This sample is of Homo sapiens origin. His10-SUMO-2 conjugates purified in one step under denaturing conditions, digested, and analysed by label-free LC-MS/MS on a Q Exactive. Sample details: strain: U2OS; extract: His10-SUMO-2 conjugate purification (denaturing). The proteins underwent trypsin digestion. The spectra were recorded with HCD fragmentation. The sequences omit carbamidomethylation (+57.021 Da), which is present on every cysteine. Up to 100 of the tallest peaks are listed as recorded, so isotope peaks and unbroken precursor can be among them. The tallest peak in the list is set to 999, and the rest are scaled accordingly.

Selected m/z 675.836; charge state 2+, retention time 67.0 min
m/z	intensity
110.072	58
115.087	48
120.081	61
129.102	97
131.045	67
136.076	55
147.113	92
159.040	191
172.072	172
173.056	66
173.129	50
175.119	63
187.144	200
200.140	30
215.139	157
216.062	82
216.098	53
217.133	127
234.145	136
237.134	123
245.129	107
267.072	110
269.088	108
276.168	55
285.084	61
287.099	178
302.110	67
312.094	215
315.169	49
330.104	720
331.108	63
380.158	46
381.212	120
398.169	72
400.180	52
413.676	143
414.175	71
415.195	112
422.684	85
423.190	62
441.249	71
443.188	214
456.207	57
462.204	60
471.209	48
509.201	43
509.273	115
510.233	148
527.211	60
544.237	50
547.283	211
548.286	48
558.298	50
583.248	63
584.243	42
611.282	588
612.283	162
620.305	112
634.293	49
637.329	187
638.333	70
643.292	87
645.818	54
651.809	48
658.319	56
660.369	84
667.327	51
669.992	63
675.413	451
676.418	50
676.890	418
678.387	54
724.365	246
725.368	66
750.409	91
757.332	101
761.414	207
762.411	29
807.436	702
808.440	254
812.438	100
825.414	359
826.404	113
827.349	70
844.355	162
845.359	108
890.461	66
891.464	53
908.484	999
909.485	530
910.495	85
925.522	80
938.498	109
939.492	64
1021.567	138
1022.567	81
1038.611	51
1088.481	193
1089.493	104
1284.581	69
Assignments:
- y(1), 147.11
- y(2), 234.15
- y(3), 381.21
- y(4), 509.27
- y(5), 637.33
- y(6), 750.41
- y(7), 807.44
- y(8), 908.48
- y(9), 1021.57
- b(1), 159.04
- b(2), 216.06
- b(3), 330.10
- b(4), 443.19
- b(5), 544.24
- y(1)-H2O, 129.10
- y(5)-NH3, 620.31
- b(3)-H2O, 312.09
- b(5)-NH3, 527.21
- b(6)-H2O, 583.25
- a(1), 131.05
- a(3), 302.11
- a(4), 415.20
- prec-NH3^2, 667.33
- internal GN, 172.07
- internal IT-CO, 187.14
- internal IT, 215.14
- F immonium, 120.08
- b(3) 13C, 331.11
- y(5) 13C, 638.33
- y(7) 13C, 808.44
- y(8) 13C, 909.49
- y(8) 13C2, 910.50
- y(9) 13C, 1022.57
Candidates, best first:
  [Carbamyl]-DGNITGIQQFSK (prob. 99%)
Theoretical neutral mass: 1349.6575 Da | Share of listed intensity explained: 47% | Backbone bonds with an ion: 11 of 11 | From protein: Chromodomain-helicase-DNA-binding protein 8 (CHD8, Q9HCK8) | Position in protein: 1289-1300 | Taxon: Homo sapiens | Stretches of unproven order: none